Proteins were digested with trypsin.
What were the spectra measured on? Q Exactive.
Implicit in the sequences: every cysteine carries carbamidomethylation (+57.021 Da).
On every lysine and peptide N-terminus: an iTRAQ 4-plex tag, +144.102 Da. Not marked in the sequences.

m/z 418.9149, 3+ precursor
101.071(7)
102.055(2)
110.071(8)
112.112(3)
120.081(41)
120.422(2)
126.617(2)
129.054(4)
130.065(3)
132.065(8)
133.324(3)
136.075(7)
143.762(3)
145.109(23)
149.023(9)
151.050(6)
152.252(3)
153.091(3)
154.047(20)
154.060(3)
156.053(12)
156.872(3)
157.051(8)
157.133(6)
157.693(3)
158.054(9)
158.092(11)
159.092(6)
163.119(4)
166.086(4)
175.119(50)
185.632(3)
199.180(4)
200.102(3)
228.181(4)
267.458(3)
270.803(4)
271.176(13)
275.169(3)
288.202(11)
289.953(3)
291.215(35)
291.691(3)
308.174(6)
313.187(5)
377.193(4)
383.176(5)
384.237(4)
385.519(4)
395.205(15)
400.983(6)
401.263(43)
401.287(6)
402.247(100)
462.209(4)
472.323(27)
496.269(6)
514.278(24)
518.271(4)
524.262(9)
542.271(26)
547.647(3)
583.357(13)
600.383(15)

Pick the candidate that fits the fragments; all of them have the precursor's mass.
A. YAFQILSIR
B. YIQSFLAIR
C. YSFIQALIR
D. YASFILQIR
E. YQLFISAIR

Choose C, YSFIQALIR. Matched b and y fragment ions: 3 for A, 4 for B, 8 for C, 3 for D and 3 for E.

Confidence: firm, 99%
Explained peaks: y1 = 175.119; imm. F = 120.081; y4 = 472.323; b3 = 542.271; a3 = 514.278; intact tag = 145.109; y5 = 600.383; b2 = 395.205; y5-NH3 = 583.357; y2-NH3 = 271.176; y2 = 288.202; y1-NH3 = 158.092; b3-H2O = 524.262; imm. Q = 101.071; imm. Y = 136.075; y3 = 401.287; b1 = 308.174; int. IQA = 313.187; b2-H2O = 377.193; int. QA = 200.102